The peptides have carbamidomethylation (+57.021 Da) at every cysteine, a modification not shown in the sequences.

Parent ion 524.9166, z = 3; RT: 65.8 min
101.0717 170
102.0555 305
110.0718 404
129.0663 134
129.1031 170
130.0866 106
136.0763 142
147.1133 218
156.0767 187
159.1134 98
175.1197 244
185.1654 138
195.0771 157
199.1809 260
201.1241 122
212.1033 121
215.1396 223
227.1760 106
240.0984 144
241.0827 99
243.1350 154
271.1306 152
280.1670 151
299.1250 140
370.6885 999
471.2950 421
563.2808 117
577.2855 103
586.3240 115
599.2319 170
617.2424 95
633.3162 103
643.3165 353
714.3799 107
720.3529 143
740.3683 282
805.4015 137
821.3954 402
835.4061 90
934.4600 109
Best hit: QEEETLEQDPNLK
ID confidence: 90%
Alternative assignments: none found
Theoretical neutral mass: 1571.7315 Da
Matched intensity: 27%
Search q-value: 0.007
From protein: SR-related CTD associated factor 11 (SCAF11, A0A8V0YU33)
Position in protein: 1133-1145
Observed mass: 1571.728 Da
Stretches of unproven order: Q1-T5, L6-E7, P10-L12
Interpreted peaks:
147.11: y1
471.30: y4
586.32: y5
714.38: y6
617.24: b5
129.10: y1-H2O
130.09: y1-NH3
240.10: b2-H2O
241.08: b2-NH3
599.23: b5-H2O
101.07: a1
102.06: Imm-E

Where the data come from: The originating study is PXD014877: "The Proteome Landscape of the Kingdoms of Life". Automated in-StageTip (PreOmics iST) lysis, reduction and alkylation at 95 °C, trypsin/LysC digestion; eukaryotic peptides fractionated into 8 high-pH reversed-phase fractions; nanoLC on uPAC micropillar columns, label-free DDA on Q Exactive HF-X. Sample details: organism: Gallus gallus; fraction: high-pH fraction 7. The peptides result from digestion with trypsin. Fragmentation | HCD.